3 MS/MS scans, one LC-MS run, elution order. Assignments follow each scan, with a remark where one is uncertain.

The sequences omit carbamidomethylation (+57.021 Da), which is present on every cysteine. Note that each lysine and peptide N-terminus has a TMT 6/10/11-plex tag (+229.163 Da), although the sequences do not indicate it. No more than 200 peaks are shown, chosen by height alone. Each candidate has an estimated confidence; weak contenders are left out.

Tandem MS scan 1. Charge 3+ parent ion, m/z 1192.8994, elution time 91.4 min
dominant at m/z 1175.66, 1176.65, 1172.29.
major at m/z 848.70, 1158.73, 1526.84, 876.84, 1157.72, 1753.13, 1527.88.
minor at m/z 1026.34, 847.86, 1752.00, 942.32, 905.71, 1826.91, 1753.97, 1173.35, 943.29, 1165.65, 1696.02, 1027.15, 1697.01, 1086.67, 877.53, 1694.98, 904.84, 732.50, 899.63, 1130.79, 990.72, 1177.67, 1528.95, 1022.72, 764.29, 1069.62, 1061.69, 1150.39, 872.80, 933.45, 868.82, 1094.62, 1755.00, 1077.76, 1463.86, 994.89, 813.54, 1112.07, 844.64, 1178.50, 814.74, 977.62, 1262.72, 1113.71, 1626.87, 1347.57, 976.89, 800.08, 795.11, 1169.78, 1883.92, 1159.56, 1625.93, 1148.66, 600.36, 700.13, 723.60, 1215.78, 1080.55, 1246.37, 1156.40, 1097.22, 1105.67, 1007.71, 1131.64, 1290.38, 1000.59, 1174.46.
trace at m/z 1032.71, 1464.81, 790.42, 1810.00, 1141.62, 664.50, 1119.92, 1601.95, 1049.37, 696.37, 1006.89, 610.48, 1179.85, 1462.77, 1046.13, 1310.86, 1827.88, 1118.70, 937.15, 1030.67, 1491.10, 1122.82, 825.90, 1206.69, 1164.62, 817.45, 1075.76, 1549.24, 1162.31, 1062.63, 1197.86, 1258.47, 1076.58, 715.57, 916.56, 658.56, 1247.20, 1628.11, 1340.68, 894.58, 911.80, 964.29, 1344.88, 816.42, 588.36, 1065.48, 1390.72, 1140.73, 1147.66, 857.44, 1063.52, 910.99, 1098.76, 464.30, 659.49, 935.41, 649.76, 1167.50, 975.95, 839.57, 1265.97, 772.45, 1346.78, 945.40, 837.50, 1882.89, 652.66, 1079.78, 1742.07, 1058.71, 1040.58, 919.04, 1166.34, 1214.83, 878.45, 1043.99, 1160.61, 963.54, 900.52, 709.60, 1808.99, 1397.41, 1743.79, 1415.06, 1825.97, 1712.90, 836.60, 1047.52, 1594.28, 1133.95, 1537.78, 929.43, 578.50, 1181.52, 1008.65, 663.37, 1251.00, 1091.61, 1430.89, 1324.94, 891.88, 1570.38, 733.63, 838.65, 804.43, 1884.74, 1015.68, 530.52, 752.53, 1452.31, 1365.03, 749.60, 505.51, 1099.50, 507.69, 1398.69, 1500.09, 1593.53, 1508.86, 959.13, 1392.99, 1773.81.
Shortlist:
  NSM(+31.99)HVDMADEAYSIGPAPSQQSYLAM(+15.99)EK - 20%
  NSMHVDM(+31.99)ADEAYSIGPAPSQQSYLAM(+15.99)EK - 15%
Identified fragments (best match):
- 836.60: y(5)
- 1086.67: y(7) +SY
- 1526.84: y(11)
- 1694.98: y(13) +PA
- 1752.00: y(14) +G
- 876.84: y(14)²⁺
- 1147.66: b(8)
- 1462.77: b(11) +DEA
- 1882.89: b(15)
- 942.32: b(15)²⁺
- 1026.34: b(17)²⁺ +PA
- 847.86: y(13)²⁺ or b(13)-H2O²⁺
- 904.84: b(14)-H2O²⁺ or b(14)-NH3²⁺
- 1527.88: y(11) iso1
- 1696.02: y(13) iso1
- 1753.13: y(14) iso1

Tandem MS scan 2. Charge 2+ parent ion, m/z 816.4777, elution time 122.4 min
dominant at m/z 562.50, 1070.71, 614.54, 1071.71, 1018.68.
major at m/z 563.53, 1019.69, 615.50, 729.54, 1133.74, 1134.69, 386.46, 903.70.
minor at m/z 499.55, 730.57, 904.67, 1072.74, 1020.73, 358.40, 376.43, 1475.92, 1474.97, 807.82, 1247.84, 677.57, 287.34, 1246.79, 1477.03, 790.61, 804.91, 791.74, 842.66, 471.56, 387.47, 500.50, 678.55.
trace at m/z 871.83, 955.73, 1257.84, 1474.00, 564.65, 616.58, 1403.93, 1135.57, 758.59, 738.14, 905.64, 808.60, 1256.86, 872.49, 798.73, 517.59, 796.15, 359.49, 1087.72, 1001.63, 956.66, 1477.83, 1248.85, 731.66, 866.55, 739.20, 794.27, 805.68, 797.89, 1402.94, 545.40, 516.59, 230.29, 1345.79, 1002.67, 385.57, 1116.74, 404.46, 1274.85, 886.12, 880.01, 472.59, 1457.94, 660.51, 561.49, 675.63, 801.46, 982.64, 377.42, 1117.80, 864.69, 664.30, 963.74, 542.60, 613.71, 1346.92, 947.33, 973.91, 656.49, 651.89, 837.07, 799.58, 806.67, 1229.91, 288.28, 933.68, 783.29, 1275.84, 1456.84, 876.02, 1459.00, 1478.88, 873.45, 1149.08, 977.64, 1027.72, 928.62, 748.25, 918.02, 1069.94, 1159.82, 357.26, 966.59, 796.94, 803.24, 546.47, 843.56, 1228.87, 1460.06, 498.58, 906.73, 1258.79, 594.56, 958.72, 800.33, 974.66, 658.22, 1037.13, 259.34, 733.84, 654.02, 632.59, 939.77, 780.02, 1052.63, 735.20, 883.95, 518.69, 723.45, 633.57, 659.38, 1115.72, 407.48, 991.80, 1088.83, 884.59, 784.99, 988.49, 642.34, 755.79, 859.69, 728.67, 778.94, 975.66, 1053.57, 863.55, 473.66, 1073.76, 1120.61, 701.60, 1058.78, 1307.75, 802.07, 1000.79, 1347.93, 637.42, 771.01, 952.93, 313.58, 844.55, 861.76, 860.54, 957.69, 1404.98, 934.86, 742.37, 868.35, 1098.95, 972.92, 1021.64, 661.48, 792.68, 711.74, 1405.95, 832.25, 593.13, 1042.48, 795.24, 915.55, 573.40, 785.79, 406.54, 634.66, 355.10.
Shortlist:
  GVIN(+0.98)DILDWK - 98%
Identified fragments:
- 376.43: y(1) +K
- 562.50: y(2) +W
- 677.57: y(3) +D
- 790.61: y(4) +L
- 903.70: y(5) +I
- 1018.68: y(6) +D
- 1133.74: y(7) +N(+0.98)
- 1246.79: y(8) +I
- 287.34: b(1) +G
- 386.46: b(2) +V
- 499.55: b(3) +I
- 614.54: b(4) +N(+0.98)
- 729.54: b(5) +D
- 842.66: b(6) +I
- 955.73: b(7) +L
- 1070.71: b(8) +D
- 1256.86: b(9) +W
- 1001.63: y(6)-NH3
- 471.56: a(3)
- 377.42: y(1) iso1
- 387.47: b(2) iso1
- 500.50: b(3) iso1
- 563.53: y(2) iso1
- 615.50: b(4) iso1
- 730.57: b(5) iso1
- 843.56: b(6) iso1
- 956.66: b(7) iso1
- 1002.67: y(6)-NH3 iso1
- 1019.69: y(6) iso1
- 1071.71: b(8) iso1
- 1134.69: y(7) iso1

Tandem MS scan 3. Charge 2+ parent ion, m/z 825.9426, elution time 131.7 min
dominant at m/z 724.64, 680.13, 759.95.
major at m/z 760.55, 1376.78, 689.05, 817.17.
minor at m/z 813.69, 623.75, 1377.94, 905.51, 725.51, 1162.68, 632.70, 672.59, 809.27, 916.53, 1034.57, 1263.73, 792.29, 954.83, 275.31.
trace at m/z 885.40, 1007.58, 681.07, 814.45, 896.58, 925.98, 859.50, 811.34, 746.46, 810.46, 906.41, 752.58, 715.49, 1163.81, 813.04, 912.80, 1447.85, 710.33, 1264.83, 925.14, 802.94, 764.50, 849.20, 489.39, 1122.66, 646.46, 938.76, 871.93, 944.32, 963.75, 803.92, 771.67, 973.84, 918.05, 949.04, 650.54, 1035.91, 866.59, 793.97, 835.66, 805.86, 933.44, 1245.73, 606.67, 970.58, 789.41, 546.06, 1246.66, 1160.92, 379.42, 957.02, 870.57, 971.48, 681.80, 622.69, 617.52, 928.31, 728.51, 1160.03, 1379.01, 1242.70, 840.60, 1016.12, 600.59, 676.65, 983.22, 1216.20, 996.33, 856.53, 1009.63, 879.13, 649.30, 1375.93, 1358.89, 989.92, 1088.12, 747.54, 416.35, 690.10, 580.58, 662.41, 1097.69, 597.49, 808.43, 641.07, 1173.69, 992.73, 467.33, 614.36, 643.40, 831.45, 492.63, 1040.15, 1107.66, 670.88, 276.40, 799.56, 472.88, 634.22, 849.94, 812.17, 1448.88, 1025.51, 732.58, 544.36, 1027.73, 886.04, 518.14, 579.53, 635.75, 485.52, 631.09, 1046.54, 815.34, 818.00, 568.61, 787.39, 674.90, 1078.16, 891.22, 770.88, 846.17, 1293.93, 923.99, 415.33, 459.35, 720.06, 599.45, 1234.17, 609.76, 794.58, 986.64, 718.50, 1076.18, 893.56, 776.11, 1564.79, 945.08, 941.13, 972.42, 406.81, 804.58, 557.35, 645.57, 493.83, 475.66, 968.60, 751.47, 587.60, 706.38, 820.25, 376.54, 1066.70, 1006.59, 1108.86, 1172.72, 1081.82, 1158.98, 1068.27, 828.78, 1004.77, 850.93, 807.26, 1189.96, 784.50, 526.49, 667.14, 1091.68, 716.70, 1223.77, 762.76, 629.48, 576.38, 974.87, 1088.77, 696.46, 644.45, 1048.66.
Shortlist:
  YVNWIQ(+0.98)QTIAAN - 90%
Identified fragments:
- 275.31: y(3) +AAN
- 489.39: y(5) +TI
- 746.46: y(7) +Q(+0.98)Q
- 859.50: y(8) +I
- 905.51: b(5)
- 1034.57: b(6) +Q(+0.98)
- 1162.68: b(7) +Q
- 1263.73: b(8) +T
- 1376.78: b(9) +I
- 1447.85: b(10) +A
- 764.50: a(4)
- 817.17: precursor-H2O²⁺
- 747.54: y(7) iso1
- 906.41: b(5) iso1
- 1163.81: b(7) iso1
- 1264.83: b(8) iso1
- 1377.94: b(9) iso1
- 1448.88: b(10) iso1

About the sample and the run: This sample is of Mus musculus origin. Sample details: strain: CL4 TCR transgenic BALB/c; material: CD8+ cytotoxic T cells; medium: IL-2 medium; extract: streptavidin pull-down of APEX2 biotinylated proteins. Proteins were subjected to digestion with trypsin. The spectra come from Orbitrap Fusion, and fragmentation was by CID. Fragments were measured at unit resolution, so match them within 0.5 m/z.